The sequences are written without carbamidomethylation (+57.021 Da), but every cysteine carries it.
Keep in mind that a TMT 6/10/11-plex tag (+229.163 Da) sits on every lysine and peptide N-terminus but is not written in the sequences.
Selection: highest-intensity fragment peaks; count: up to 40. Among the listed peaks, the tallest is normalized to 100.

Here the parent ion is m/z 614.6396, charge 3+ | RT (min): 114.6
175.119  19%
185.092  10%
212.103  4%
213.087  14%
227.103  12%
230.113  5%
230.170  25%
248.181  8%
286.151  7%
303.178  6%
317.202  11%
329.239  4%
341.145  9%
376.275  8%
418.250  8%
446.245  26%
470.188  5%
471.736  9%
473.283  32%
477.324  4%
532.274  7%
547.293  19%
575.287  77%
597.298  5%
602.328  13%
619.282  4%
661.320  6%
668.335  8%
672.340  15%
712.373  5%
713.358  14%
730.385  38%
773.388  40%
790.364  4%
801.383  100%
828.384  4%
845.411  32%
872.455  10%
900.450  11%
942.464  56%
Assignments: 175.119 = y1 +R, 303.178 = y2 +Q, 473.283 = y4 +GL, 602.328 = y5 +E, 730.385 = y6 +Q, 845.411 = y7 +D, 942.464 = y8 +P, 471.736 = y8(2+), 317.202 = b1 +S, 446.245 = b2 +E, 575.287 = b3 +E, 672.340 = b4 +P, 801.383 = b5 +E, 900.450 = b6 +V, 286.151 = y2-NH3, 712.373 = y6-H2O, 713.358 = y6-NH3, 828.384 = y7-NH3, 418.250 = a2, 547.293 = a3, 773.388 = a5, 872.455 = a6, 185.092 = internal-PD-CO, 213.087 = internal-PD, 227.103 = internal-EP, 341.145 = internal-PDQ, 470.188 = internal-PDQE, 230.170 = tag ion
ID: SEEPEVPDQEGLQR (confident, 99%)
Calculated monoisotopic mass: 1840.9006 Da
Precursor mass error: -2.0 ppm
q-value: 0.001
Source protein: Protein spinster homolog 1 (SPNS1, Q9H2V7)
Position in protein: 36-49
Observed mass: 1840.897 Da
Stretches of unproven order: G11-L12
Likely co-fragmented peptide: CAAEENCLASTAYR (3+, m/z 615.62): 532.274 = b3, 597.298 = y5, 661.320 = b4, 668.335 = y6, 790.364 = b5

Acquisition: Species: Homo sapiens. The sample: material: lung tissue; clinical group: never-smoker lung adenocarcinoma without EGFR or ALK alteration; extract: tryptic peptides, high-pH reversed-phase fraction, global proteome; fraction: 15. The protease used was trypsin. Acquisition details: instrument Q Exactive, fragmentation HCD.